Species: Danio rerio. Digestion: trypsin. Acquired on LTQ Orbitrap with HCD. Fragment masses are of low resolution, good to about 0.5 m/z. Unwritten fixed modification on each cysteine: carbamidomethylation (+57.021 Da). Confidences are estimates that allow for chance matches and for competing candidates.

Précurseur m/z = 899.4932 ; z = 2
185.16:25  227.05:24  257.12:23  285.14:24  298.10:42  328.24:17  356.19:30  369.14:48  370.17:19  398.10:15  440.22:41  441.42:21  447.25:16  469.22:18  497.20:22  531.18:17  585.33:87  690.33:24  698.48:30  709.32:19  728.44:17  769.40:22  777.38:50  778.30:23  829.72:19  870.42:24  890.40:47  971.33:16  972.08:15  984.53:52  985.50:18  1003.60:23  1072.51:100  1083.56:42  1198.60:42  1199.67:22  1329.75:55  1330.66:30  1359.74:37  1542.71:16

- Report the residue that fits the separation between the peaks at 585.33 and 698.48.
  The step is 113.15; leucine or isoleucine (L/I) has residue mass 113.08 and matches it.

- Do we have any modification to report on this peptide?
  Nope.

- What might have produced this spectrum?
  * IAAGGVMDVNTALPEVLK (confidence 99%)

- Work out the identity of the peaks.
  585.33: y(5), 698.48: y(6), 769.40: y(7), 870.42: y(8), 984.53: y(9), 1083.56: y(10), 1198.60: y(11), 1329.75: y(12), 1542.71: y(15), 185.16: b(2), 370.17: b(5), 469.22: b(6), 285.14: a(4), 890.40: precursor-18^2, 985.50: y(9) M+1, 1199.67: y(11) M+1, 1330.66: y(12) M+1

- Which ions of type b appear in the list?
  b2, b5 and b6.

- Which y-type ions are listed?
  y5, y6, y7, y8, y9, y10, y11, y12 and y15.

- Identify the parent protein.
  40S ribosomal protein S12 (rps12, Q6PC90), residues 6 to 23.

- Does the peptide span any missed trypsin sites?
  Missed cleavages: none.